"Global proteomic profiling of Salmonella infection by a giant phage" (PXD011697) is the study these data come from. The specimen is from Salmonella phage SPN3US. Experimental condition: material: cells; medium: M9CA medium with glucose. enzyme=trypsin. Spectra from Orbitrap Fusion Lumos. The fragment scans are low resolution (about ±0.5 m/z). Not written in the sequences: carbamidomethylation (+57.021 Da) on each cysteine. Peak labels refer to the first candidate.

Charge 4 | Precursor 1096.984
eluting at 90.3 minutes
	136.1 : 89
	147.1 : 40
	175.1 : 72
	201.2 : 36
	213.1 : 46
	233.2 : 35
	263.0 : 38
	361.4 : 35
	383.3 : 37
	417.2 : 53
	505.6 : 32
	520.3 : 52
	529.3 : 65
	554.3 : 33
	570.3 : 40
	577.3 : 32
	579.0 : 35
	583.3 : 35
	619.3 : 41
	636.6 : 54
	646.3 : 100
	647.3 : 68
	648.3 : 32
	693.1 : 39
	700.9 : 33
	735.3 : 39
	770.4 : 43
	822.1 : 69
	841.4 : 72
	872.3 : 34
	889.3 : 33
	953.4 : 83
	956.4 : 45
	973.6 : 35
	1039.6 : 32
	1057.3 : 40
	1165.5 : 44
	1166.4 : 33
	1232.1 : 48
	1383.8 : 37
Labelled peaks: y1+ +R (175.1) | y7+ (953.4) | y9+ +PD (1165.5) | y9++ (583.3) | y21++ (1232.1) | b6+ (770.4) | b7+ +A (841.4) | b8+ +D (956.4) | b9+ +T (1057.3) | b9++ (529.3) | b10++ +V (579.0) | b11++ +D (636.6) | imm Y (136.1) | y9+ isotope (1166.4)
Top candidate: HLQNNYADTVDM[+15.9949]IYIDPPYNTGSDGFVYPDHFEYSDR (90%)
PTMs: oxidation on M12 | Chemical formula: C196H270N48O66S | Calculated mass: 4383.8967 Da | Share of listed intensity explained: 41% | Backbone bonds with an ion: 10 of 36 | Stretches of unproven order: H1-Y6, M12-D16, P17-Y28, P29-D30, H31-D36